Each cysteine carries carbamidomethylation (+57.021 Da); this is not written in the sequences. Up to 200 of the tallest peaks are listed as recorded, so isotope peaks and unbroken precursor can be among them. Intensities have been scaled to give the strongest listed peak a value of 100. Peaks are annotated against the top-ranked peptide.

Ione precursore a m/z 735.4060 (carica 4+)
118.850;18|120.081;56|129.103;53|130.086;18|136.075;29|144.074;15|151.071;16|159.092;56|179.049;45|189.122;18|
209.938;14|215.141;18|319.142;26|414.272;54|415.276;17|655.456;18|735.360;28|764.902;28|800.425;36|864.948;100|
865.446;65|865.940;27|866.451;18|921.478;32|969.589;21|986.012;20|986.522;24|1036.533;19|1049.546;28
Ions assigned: 864.948 b15++, 865.446 b15++ iso1, 159.092 immonium W, 414.272 y4+, 129.103 y1-H2O+, 800.425 b14++, 921.478 b16++, 764.902 b13++, 1049.546 b18++, 969.589 y8+, 130.086 y1-NH3+, 655.456 y6+, 415.276 y4+ iso1
Candidate: LRN[Deamidated]VSWATGRSWLAELQQWLKPGLK
Posterior probability: 75%

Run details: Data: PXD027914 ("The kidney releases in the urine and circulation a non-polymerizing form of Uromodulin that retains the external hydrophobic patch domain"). Taxon: Homo sapiens. Sample conditions: material: urine; method: Orbitrap Exploris 480, FAIMS 3 compensation voltages, 180 min gradient. The protease used was trypsin. Fragmentation method: HCD.